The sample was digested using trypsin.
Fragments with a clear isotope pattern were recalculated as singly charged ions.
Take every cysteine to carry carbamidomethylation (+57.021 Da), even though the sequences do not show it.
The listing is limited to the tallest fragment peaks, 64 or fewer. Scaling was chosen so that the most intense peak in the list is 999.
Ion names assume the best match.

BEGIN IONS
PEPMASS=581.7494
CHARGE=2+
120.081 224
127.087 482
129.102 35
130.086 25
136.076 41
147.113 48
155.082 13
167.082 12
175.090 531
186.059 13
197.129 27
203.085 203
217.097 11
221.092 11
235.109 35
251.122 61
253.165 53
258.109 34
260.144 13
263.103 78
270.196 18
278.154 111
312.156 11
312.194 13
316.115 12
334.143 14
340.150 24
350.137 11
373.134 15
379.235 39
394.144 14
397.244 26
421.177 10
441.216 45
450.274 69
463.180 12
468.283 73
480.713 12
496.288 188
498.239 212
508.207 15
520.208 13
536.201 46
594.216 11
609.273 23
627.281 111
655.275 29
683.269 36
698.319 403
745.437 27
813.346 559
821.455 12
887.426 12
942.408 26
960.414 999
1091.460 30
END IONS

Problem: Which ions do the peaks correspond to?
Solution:
y1 +K	147.11
y2 +M	278.15
y3 +Y	441.22
y4 +G	498.24
y5 +E	627.28
y6 +A	698.32
y7 +D	813.35
y8 +F	960.41
y8^2+	480.71
y9 +M	1091.46
b2 +AM	203.09
y1-18	129.10
y1-17	130.09
y2-18	260.14
y5-18	609.27
y8-18	942.41
a2	175.09
internal-GY	221.09
internal-FD-28	235.11
internal-AEG	258.11
internal-FD	263.10
internal-DAE	316.12
internal-FDA	334.14
internal-EGY	350.14
internal-DAEG	373.13
internal-MFD	394.14
internal-FDAE	463.18
F immonium	120.08
Y immonium	136.08

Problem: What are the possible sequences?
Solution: AMFDAEGYMK (99%)

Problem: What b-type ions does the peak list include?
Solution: b2.

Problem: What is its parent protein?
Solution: 4-coumarate--CoA ligase 1-like (LOC113504705, A0A7E5WQ82, Trichoplusia ni), residues 407 to 416.